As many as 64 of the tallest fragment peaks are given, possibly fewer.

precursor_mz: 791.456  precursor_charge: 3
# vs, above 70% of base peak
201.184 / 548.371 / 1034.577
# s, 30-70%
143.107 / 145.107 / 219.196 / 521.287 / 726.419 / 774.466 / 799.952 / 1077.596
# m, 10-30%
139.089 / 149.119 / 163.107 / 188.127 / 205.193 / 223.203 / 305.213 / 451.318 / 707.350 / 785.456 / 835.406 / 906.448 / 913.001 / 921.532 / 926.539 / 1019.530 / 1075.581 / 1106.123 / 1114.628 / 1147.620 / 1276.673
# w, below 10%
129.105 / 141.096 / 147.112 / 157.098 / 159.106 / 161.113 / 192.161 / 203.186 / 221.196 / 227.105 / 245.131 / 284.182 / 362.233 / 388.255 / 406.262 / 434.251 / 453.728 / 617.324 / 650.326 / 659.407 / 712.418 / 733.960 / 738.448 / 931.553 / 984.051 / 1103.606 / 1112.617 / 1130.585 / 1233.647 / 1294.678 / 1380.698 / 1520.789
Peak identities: y1 +K[+304.2054] at 451.318, y2 +P at 548.371, y4 +PE at 774.466, y5 +F at 921.532, y7²⁺ +LK[+304.2054] at 733.960, y11²⁺ at 926.539, y12²⁺ +D at 984.051, b1 +[+304.2054]-T at 406.262, b2 +D at 521.287, b4 +GE at 707.350, b5 +Q at 835.406, b6 +A at 906.448, b7 +L at 1019.530, b8²⁺ +K[+304.2054] at 726.419, b9²⁺ +F at 799.952, b11²⁺ +PE at 913.001, y3-H2O at 659.407, precursor-H2O³⁺ at 785.456, cleaved tag at 305.213
Likeliest peptide: [+304.2054]-TDGEQALK[+304.2054]FPEPK[+304.2054] (confidence 99%)
Formula: C86[13C]21H174N25[15N]3O31 | Backbone bonds with an ion: 10 of 12 | Neutral mass: 2371.346 Da | Stretches of unproven order: G3-E4, P10-E11

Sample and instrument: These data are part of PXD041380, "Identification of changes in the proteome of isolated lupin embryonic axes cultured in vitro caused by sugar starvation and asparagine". Species listed for the study: Lupinus albus and Lupinus mutabilis. Sample conditions: material: embryonic axes; time: 96 h in vitro culture; medium: Heller medium. Digestion: trypsin. Spectra were acquired on Q Exactive.